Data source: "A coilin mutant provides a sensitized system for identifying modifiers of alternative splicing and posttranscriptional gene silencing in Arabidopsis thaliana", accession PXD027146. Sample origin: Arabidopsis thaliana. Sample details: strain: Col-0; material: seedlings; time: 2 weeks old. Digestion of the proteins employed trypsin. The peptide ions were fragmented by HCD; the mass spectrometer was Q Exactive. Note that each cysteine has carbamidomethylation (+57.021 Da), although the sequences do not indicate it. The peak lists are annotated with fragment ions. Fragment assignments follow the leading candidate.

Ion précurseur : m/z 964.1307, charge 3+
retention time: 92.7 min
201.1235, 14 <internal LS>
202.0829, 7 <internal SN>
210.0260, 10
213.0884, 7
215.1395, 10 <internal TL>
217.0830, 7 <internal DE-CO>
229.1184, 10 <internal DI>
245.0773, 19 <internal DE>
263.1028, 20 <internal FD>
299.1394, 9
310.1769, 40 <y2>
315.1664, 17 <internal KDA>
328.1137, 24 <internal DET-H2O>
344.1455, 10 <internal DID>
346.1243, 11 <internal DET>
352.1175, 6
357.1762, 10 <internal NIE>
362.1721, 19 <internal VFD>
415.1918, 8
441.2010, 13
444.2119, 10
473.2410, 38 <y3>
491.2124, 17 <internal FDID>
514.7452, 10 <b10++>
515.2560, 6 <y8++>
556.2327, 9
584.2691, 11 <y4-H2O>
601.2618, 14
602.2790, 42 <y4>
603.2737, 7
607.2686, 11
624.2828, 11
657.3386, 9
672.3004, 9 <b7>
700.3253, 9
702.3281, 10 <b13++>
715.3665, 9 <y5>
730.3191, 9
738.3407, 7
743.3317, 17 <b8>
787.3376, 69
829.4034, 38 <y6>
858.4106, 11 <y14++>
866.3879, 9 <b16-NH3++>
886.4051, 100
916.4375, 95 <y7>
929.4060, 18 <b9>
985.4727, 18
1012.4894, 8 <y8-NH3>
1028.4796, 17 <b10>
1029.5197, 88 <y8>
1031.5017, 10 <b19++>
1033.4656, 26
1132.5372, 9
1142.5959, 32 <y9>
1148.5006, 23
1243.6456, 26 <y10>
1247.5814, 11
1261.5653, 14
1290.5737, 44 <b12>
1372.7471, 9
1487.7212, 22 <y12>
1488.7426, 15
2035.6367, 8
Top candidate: (carb)-VGGDGKDAWVFDIDETLLSNIEYYK (0.40) or VGGDGK(carb)DAWVFDIDETLLSNIEYYK (0.10)
Localization is not certain.
Precursor neutral mass: 2889.370 Da